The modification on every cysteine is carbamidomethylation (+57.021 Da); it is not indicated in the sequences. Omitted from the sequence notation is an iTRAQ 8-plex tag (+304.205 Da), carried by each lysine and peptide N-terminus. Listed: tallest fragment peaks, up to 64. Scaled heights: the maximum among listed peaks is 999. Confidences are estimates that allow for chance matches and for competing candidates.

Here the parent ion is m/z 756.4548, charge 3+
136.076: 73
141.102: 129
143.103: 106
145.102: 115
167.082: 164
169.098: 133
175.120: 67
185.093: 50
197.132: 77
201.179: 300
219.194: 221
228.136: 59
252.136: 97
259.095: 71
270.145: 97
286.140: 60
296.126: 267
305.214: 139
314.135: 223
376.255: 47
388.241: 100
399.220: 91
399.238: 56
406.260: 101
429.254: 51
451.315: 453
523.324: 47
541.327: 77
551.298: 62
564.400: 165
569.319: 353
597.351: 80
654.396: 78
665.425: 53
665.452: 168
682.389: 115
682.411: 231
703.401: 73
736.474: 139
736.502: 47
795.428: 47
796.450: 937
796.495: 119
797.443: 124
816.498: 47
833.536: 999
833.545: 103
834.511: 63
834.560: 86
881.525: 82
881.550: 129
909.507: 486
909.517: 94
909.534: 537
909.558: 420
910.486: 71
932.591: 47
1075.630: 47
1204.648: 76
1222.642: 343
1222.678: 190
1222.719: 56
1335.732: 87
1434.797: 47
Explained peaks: 451.315 -> y1 +K, 564.400 -> y2 +L, 665.452 -> y3 +T, 736.474 -> y4 +A, 833.536 -> y5 +P, 932.591 -> y6 +V, 406.260 -> b1 +T, 569.319 -> b2 +Y, 682.411 -> b3 +L, 796.450 -> b4 +N, 909.534 -> b5 +L, 1222.678 -> b8 +PSE, 1335.732 -> b9 +I, 1434.797 -> b10 +V, 816.498 -> y5-17, 1075.630 -> b7-18, 1204.648 -> b8-18, 541.327 -> a2, 141.102 -> internal-PA-28, 167.082 -> internal-PS-18, 169.098 -> internal-PA, 185.093 -> internal-PS, 270.145 -> internal-PAT, 314.135 -> internal-PSE, 136.076 -> imm. Y, 305.214 -> cleaved tag
Peptide call: TYLNLPSEIVPATLK
Reliability: high
Alternative assignments: none
Mods: only the fixed ones; Molecular formula: C91[13C]14H175N23[15N]2O29; Calculated monoisotopic mass: 2266.3398 Da; Measured neutral mass: 2266.343 Da

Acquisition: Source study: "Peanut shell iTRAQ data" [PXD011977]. The sample comes from Arachis hypogaea. Digestion enzyme: trypsin. The spectra were recorded on TripleTOF 5600.